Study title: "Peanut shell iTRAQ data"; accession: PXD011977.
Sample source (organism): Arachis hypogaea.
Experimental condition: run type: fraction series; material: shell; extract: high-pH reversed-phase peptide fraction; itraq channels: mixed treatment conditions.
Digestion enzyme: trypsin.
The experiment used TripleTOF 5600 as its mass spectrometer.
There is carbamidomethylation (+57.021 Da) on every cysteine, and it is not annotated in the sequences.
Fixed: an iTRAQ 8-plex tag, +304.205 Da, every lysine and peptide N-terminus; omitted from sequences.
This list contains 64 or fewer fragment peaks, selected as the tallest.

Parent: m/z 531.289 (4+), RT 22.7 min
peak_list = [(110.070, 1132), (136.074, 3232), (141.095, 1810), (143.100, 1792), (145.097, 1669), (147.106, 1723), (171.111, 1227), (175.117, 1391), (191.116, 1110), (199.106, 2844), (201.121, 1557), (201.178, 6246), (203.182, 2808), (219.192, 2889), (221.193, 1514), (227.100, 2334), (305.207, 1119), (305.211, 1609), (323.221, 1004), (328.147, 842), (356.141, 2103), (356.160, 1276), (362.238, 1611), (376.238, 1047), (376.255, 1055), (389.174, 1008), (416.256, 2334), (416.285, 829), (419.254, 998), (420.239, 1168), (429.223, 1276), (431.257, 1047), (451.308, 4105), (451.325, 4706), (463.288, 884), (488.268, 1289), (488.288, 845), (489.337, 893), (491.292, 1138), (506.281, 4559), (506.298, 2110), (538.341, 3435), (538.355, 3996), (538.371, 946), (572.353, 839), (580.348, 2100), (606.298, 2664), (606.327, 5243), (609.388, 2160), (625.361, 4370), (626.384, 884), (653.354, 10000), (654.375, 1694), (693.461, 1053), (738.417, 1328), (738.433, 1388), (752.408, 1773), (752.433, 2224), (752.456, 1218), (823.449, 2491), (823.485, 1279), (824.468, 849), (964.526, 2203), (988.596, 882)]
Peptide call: GSGFVAFSTPEEASK
Reliability: 0.99
Could also be: none
Elemental formula: C81[13C]14H148N22[15N]2O30
Matched intensity: 33%
Observed mass: 2121.127 Da
Stretches of unproven order: S2-G3, F7-T9, P10-E11
Peak identities: 653.354 -> b4, 451.325 -> y1, 506.281 -> b3, 625.361 -> a4, 538.355 -> y2, 823.449 -> b6, 752.433 -> b5, 964.526 -> y6, 609.388 -> y3, 362.238 -> b1, 305.211 -> tag ion, 738.433 -> y4, 488.268 -> b3-H2O, 431.257 -> b2-H2O